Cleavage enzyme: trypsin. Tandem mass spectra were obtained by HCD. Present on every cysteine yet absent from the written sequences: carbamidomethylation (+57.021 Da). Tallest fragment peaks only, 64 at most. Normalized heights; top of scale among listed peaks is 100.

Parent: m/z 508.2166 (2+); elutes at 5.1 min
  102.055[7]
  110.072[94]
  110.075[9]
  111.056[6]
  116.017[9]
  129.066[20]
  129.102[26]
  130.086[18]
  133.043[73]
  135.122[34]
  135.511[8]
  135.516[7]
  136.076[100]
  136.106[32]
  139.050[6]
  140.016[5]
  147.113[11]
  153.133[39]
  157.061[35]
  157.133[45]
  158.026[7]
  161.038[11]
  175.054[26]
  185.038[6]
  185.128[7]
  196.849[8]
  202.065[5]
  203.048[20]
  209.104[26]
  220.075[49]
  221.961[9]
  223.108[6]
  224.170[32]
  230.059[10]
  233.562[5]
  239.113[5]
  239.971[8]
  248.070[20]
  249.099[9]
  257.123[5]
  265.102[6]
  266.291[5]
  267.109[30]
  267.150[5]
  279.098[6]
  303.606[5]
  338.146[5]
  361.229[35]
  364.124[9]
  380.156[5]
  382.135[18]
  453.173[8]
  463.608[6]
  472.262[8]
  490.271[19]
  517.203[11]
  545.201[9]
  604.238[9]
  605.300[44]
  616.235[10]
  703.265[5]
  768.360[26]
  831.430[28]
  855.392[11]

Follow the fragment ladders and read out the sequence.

The precursor, m/z 508.2166 with charge state 2+, has neutral mass 1014.419 Da.

From a start of water plus a proton (19.018), the y ions read from the C-terminal end:
y1 153.133: +134.115 = K(+6.02)
y2 224.170: +71.037 = A
y3 361.229: +137.059 = H
y4 490.271: +129.042 = E
y5 605.300: +115.029 = D
y6 768.360: +163.060 = Y
y7 855.392: +87.032 = S
Going from the last y ion to the whole peptide (MH+): 160.03 = C(+57.02)

The matched peptide is CSYDEHAK(+6), calculated mass 1014.417 Da.

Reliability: very strong
Interpreted peaks:
  102.055 imm. E
  110.072 imm. H
  133.043 a1
  135.122 y1-18
  136.076 imm. Y
  136.106 y1-17
  153.133 y1
  209.104 internal HA
  220.075 a2
  224.170 y2
  230.059 b2-18
  239.113 internal EH-28
  248.070 b2
  249.099 internal EH-18
  267.109 internal EH
  279.098 internal YD
  338.146 internal EHA
  361.229 y3
  364.124 internal DEH-18
  382.135 internal DEH
  453.173 internal DEHA
  472.262 y4-18
  490.271 y4
  545.201 internal YDEH
  605.300 y5
  768.360 y6
  855.392 y7